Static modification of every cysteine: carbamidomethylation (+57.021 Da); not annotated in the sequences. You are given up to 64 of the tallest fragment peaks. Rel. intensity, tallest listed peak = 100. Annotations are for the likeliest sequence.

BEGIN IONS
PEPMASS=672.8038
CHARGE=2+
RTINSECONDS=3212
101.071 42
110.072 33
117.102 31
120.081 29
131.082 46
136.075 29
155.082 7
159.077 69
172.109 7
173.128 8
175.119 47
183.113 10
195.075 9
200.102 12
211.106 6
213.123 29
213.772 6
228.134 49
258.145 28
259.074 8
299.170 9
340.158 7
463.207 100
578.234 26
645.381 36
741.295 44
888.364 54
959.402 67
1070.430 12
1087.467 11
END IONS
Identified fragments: 175.12 is y1 +R, 463.21 is y4 +AGC, 578.23 is y5 +D, 741.30 is y6 +Y, 888.36 is y7 +F, 959.40 is y8 +A, 1087.47 is y9 +Q, 159.08 is b2 +SA, 258.15 is b3 +V, 1070.43 is y9-NH3, 131.08 is a2, 172.11 is internal QA-CO, 200.10 is internal QA, 228.13 is internal VQ, 299.17 is internal AVQ, 101.07 is imm(Q), 120.08 is imm(F), 136.08 is imm(Y)
Hits:
* SAVQAFYDAGCR [near certain, 99%]
Precursor mass error: +0.2 ppm
Intensity explained: 78%
Stretches of unproven order: S1-A2, A9-C11

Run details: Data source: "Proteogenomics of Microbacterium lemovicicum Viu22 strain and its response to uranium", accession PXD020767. Derived from Microbacterium sp. LEw-1055. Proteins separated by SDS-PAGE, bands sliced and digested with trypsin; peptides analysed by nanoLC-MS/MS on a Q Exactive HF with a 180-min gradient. Conditions of this sample: strain: Viu22. The peptides come from proteins digested with trypsin. Instrument for these spectra: Q Exactive HF.